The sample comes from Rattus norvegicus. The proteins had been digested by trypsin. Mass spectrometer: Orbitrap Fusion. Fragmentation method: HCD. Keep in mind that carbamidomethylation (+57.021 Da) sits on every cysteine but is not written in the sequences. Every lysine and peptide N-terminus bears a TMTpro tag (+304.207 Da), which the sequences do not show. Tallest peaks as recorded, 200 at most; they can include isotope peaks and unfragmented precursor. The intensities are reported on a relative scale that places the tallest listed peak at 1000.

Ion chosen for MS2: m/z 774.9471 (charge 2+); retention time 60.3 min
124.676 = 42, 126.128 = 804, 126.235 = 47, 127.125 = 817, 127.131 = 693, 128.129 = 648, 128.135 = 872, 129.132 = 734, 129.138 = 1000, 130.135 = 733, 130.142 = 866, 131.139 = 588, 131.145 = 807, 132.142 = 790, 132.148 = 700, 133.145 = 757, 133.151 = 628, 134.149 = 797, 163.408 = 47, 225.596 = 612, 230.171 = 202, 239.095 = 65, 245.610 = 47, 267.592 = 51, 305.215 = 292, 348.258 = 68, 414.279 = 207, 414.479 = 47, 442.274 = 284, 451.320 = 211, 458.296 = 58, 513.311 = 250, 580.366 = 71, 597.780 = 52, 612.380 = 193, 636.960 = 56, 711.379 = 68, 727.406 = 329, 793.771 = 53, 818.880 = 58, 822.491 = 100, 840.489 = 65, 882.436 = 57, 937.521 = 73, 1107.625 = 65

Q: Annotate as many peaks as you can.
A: 451.320: y(1); 580.366: y(2); 822.491: y(4); 937.521: y(5); 1107.625: y(7); 442.274: b(1); 513.311: b(2); 612.380: b(3); 727.406: b(4); 840.489: b(5); 414.279: a(1); 305.215: intact tag; 126.128: reporter; 127.125: reporter; 127.131: reporter; 128.129: reporter; 128.135: reporter; 129.132: reporter; 129.138: reporter; 130.135: reporter; 130.142: reporter; 131.139: reporter; 131.145: reporter; 132.142: reporter; 132.148: reporter; 133.145: reporter; 133.151: reporter; 134.149: reporter

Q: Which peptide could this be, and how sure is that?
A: HAVDIEEK, probability 99%